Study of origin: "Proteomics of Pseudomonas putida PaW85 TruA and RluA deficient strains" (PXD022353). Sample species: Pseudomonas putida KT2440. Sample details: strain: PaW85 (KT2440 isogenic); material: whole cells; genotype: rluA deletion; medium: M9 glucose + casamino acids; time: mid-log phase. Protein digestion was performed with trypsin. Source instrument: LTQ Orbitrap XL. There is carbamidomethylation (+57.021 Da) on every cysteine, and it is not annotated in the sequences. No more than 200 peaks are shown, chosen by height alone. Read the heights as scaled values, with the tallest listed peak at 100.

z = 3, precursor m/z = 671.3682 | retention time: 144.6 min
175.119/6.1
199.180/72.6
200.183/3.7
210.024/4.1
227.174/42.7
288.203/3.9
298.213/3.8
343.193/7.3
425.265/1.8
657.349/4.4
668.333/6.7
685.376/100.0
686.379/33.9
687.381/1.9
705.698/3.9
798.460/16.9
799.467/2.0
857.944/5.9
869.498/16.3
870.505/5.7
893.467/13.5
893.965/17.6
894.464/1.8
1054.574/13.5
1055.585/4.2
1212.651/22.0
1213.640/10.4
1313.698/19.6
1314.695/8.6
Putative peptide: LLASSNLTGTGQALPYHLR
Reliability: 0.99
Elemental formula: C89H146N26O27; Theoretical neutral mass: 2011.0851 Da; Mass error: -1.1 ppm; Explained intensity: 94%; Backbone bonds with an ion: 11 of 18; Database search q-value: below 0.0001; Source protein: Lipoprotein (PP_0512, Q88QI1); Neutral mass: 2011.083 Da; Stretches of unproven order: S4-L7, G9-T10, G11-Q12, P15-Y16
Identified fragments:
- y1, 175.12
- a2, 199.18
- a2 13C, 200.18
- b2, 227.17
- y2, 288.20
- b3, 298.21
- y5++, 343.19
- y3, 425.27
- y12++, 657.35
- y5, 685.38
- y5 13C, 686.38
- y5 13C2, 687.38
- y6, 798.46
- y6 13C, 799.47
- y16++, 857.94
- y7, 869.50
- y7 13C, 870.51
- y17++, 893.47
- y17++ 13C, 893.97
- y17++ 13C2, 894.46
- y9, 1054.57
- y9 13C, 1055.59
- y11, 1212.65
- y12, 1313.70
- y12 13C, 1314.70